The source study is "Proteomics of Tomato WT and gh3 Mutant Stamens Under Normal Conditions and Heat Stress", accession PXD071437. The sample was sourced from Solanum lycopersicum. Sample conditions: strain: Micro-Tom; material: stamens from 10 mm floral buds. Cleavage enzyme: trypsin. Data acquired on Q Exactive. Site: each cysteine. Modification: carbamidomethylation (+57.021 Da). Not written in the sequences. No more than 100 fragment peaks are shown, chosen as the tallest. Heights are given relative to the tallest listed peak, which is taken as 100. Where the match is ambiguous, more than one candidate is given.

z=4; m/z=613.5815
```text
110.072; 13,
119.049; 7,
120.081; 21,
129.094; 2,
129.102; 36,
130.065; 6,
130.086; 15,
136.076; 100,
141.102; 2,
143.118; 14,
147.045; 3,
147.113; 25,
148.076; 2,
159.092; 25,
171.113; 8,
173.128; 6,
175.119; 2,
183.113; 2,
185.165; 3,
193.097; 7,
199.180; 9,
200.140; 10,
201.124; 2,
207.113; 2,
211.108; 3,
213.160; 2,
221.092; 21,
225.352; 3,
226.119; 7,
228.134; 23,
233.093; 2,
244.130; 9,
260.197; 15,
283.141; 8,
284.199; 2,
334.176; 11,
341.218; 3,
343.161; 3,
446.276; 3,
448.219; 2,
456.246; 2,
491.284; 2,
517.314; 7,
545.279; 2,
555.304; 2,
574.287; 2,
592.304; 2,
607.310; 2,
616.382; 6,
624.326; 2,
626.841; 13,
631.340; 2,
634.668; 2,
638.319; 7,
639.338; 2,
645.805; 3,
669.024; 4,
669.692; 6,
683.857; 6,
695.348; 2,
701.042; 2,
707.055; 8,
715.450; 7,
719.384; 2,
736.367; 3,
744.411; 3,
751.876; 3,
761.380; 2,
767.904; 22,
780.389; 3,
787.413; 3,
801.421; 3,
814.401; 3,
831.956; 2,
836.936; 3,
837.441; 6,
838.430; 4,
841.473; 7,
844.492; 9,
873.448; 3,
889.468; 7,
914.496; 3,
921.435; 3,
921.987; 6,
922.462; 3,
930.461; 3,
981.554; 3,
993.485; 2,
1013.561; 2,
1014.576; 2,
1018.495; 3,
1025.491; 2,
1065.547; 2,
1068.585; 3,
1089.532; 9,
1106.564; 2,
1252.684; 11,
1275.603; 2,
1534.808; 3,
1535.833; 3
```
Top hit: YGILNLDKPANPSSHEVVAWIK
Estimated confidence: 0.99
Mods: none
Matched intensity: 67%
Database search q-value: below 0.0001
Protein match: Uncharacterized protein (A0A3Q7F6H5)
Residues: 89-110
Species: Solanum lycopersicum
Observed mass: 2450.297 Da
Order not fixed by the main ion series: Y1-G2, N5-L6, P12-S13
Labelled peaks: 110.072 = imm. H; 129.102 = y1-H2O+; 130.086 = y1-NH3+; 136.076 = imm. Y; 143.118 = internal GI-CO; 147.113 = y1+; 159.092 = imm. W; 171.113 = internal GI; 193.097 = a2+; 200.140 = internal LN-CO; 221.092 = b2+; 228.134 = internal LN; 244.130 = internal DK; 260.197 = y2+; 283.141 = internal PAN; 284.199 = internal GIL; 334.176 = b3+; 341.218 = internal ILN; 343.161 = internal NLD; 446.276 = y3+; 456.246 = y12+++; 491.284 = y8++; 517.314 = y4+; 616.382 = y5+; 626.841 = y11++; 669.024 = y18+++; 683.857 = y12++; 715.450 = y6+; 719.384 = y13++; 744.411 = y20+++; 767.904 = y14++; 831.956 = y15++; 844.492 = y7+; 889.468 = y16++; 981.554 = y8+; 1014.576 = b9+; 1068.585 = y9+; 1252.684 = y11+; 1534.808 = y14+